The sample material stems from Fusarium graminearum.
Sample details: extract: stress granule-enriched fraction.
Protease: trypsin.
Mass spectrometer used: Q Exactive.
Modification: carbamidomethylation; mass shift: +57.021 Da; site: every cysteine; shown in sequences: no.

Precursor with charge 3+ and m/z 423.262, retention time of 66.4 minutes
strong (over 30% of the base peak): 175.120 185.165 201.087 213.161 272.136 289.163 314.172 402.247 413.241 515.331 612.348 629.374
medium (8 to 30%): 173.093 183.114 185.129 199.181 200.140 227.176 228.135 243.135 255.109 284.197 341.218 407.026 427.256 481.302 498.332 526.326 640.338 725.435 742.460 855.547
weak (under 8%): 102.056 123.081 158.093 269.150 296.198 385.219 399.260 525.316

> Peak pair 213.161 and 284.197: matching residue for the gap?
The gap is 71.036, which matches alanine (A), residue mass 71.037.

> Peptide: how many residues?
The peptide is 11 residues long.

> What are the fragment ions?
175.120 y_1 +R, 289.163 y_2 +N, 402.247 y_3 +L, 515.331 y_4 +L, 629.374 y_5 +N, 742.460 y_6 +L, 855.547 y_7 +L, 213.161 b_2 +VL, 284.197 b_3 +A, 413.241 b_4 +E, 526.326 b_5 +L, 158.093 y_1-NH3, 272.136 y_2-NH3, 385.219 y_3-NH3, 612.348 y_5-NH3, 725.435 y_6-NH3, 185.165 a_2, 498.332 a_5, 173.093 internal-AE-CO, 185.129 internal-LA, 199.181 internal-LL-CO, 200.140 internal-LN-CO, 201.087 internal-AE, 227.176 internal-LL, 228.135 internal-LN, 243.135 internal-EL, 314.172 internal-LAE, 341.218 internal-LLN, 427.256 internal-LAEL, 102.056 E immonium

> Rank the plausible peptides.
* VLAELLNLLNR, 0.99

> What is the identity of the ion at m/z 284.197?
m/z 284.197 is assigned as b_3, that is, the first 3 residues (VLA), charge 1+.

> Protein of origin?
Cyclin-D1-binding protein 1-like N-terminal domain-containing protein (FUG_LOCUS114782, A0A2H3G9C0, Gibberella zeae), residues 126 to 136; it is shared, with other genes numbering 1.

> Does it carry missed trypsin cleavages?
None.

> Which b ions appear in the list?
b2, b3, b4 and b5.